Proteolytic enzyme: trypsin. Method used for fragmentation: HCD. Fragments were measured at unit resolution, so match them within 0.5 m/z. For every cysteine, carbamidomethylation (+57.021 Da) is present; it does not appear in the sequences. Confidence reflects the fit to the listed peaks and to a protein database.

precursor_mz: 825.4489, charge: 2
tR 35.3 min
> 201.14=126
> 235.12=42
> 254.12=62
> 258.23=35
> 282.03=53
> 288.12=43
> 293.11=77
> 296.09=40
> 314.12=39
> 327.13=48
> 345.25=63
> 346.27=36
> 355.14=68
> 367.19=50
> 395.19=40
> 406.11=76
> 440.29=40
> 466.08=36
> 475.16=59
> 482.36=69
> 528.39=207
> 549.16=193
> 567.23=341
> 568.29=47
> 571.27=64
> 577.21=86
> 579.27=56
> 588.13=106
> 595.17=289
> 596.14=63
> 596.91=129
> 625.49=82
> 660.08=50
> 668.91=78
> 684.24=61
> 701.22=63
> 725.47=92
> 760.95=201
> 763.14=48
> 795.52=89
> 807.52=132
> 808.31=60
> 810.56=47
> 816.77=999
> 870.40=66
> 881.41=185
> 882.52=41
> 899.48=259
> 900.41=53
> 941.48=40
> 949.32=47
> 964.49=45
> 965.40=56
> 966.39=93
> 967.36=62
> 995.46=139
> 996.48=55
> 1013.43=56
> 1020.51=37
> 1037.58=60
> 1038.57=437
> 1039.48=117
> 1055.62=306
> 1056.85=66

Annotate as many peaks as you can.
588.13 y5
1055.62 y9
528.39 y9^2
596.91 y10^2
625.49 y11^2
725.47 y13^2
760.95 y14^2
201.14 b2
595.17 b6
949.32 b9
571.27 y5-NH3
870.40 y7-NH3
941.48 y8-NH3
1037.58 y9-H2O
1038.57 y9-NH3
296.09 b3-H2O
440.29 b5-H2O
577.21 b6-H2O
567.23 a6
816.77 parent-H2O^2
596.14 b6 isotope
1039.48 y9-NH3 isotope

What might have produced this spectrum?
EALSGHPAWLSGLRR
Confidence in the match: secure, 99%

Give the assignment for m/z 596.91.
The ion y10^2 gives the peak at m/z 596.91; it corresponds to the last 10 residues (HPAWLSGLRR), charge 2+.